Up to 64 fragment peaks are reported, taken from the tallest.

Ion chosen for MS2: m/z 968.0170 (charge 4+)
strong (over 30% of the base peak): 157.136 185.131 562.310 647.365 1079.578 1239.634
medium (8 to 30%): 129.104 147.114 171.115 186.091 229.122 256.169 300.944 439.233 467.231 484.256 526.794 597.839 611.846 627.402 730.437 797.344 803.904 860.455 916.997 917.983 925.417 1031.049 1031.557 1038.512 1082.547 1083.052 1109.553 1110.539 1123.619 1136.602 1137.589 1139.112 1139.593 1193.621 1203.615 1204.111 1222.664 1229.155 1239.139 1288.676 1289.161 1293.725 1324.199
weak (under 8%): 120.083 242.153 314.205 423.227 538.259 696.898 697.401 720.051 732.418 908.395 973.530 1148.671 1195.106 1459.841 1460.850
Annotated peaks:
147.114  y1 +K
423.227  y3 +FE
538.259  y4 +D
925.417  y7 +QMQ
1038.512  y8 +I
1109.553  y9 +A
1082.547  y18++
1203.615  y20++ +EL
1239.139  y21++ +A
1288.676  y22++ +V
229.122  b2 +LD
526.794  b10++
1123.619  b11 +A
562.310  b11++
1222.664  b12 +V
611.846  b12++
1293.725  b13 +A
647.365  b13++
696.898  b14++ +V
732.418  b15++ +A
1031.557  b20++
1324.199  b25++
129.104  y1-H2O
908.395  y7-NH3
1195.106  y20-NH3++
242.153  internal AVA
120.083  imm F
697.401  b14++ isotope
1083.052  y18++ isotope
1204.111  y20++ isotope
1239.634  y21++ isotope
Candidate peptides: {"LDVSDKPTPVAVAVAELDQLVNDKELAIQMQDFEK": 0.90}
Modified residues: none; Chemical formula: C170H278N42O58S; Calculated mass: 3867.9816 Da; Precursor mass error: +14.8 ppm; Bonds covered: 16 of 34; Protein: ATP-dependent Clp protease ATP-binding subunit (RAK27_12115, A0AAW9JXQ5); Position in protein: 414-448

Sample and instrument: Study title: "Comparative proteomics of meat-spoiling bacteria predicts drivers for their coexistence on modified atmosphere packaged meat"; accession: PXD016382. Sample conditions: material: bacterial cells; medium: meat simulation medium; time: exponential growth phase. Digestion: trypsin. Which instrument and fragmentation? Q Exactive HF-X and HCD.